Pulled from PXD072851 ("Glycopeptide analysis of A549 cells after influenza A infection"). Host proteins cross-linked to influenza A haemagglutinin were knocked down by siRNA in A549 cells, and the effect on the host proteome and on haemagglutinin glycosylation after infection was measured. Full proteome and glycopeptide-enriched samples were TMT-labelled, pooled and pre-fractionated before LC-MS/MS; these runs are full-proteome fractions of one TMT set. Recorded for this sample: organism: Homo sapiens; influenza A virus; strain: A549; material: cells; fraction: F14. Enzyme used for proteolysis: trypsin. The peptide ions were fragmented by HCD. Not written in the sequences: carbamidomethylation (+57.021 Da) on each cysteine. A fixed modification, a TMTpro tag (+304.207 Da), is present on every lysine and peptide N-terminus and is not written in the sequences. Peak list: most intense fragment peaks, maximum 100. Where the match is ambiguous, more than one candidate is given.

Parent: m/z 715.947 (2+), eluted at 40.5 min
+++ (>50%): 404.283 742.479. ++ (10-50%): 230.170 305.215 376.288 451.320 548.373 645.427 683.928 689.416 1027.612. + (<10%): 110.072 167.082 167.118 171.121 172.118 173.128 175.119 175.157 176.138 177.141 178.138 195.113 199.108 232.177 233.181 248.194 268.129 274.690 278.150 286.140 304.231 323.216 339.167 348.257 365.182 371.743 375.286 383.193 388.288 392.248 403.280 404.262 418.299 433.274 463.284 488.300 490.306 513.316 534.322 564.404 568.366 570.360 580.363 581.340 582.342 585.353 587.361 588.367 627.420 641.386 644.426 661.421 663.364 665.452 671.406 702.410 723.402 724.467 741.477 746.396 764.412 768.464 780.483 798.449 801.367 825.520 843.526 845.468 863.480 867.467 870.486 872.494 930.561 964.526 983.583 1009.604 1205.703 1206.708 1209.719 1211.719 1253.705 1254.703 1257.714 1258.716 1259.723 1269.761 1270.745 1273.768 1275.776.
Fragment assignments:
- y1 +K, 451.320
- y2 +P, 548.373
- y3 +P, 645.427
- y4 +P, 742.479
- y4²⁺, 371.743
- y5 +T, 843.526
- y6 +S, 930.561
- y7 +P, 1027.612
- b1 +V, 404.283
- b3 +PS, 588.367
- b4 +T, 689.416
- y3-H2O, 627.420
- y4-H2O, 724.467
- y5-H2O, 825.520
- y7-H2O, 1009.604
- b3-H2O, 570.360
- b4-H2O, 671.406
- b5-H2O, 768.464
- a1, 376.288
- a4, 661.421
- int. PP-CO, 167.118
- int. PP, 195.113
- int. TP, 199.108
- int. PST-H2O, 268.129
- int. PST, 286.140
- int. PSTP, 383.193
- tag ion, 305.215
First choice: VPSTPPPK, probability 99%
Chemical formula: C54[13C]14H113N11[15N]4O17
Share of listed intensity explained: 68%
Bond coverage: 7 of 7
Organism: Homo sapiens
Neutral mass: 1429.879 Da